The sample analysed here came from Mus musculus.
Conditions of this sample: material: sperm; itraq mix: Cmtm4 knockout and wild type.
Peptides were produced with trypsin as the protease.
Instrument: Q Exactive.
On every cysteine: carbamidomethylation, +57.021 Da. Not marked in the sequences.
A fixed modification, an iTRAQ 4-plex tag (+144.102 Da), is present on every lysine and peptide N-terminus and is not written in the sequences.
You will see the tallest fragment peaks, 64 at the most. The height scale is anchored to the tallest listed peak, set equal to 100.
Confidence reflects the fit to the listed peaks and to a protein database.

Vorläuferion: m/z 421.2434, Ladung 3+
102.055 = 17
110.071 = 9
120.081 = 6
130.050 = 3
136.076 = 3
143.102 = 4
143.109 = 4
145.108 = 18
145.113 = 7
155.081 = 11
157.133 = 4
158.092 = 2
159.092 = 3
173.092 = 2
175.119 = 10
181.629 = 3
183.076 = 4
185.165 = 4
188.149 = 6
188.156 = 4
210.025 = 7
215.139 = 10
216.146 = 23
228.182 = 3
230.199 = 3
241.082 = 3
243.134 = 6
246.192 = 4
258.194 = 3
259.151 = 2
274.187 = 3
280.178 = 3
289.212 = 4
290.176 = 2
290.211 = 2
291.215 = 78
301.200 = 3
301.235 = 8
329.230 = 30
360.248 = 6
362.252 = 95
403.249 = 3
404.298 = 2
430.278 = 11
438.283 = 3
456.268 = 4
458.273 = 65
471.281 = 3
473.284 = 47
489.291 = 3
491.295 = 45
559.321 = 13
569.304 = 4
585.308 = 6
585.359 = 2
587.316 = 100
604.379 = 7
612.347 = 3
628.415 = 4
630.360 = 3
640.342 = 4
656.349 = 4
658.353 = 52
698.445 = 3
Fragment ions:
y1 +K: 291.215
y2 +A: 362.252
y2 2+: 181.629
y3 +E: 491.295
y4 +L: 604.379
b1 +A: 216.146
b2 +L: 329.230
b3 +E: 458.273
b4 +E: 587.316
b5 +A: 658.353
y1-NH3: 274.187
y3-H2O: 473.284
b4-H2O: 569.304
b5-H2O: 640.342
a1: 188.149
a2: 301.235
a3: 430.278
a4: 559.321
a5: 630.360
int(LE-CO): 215.139
int(LE): 243.134
immonium E: 102.055
tag ion: 145.108
Call: ALEEALEAK
P(correct): 90%
Modified residues: only the fixed ones
Calculated mass: 1260.7169 Da
Matched intensity: 80%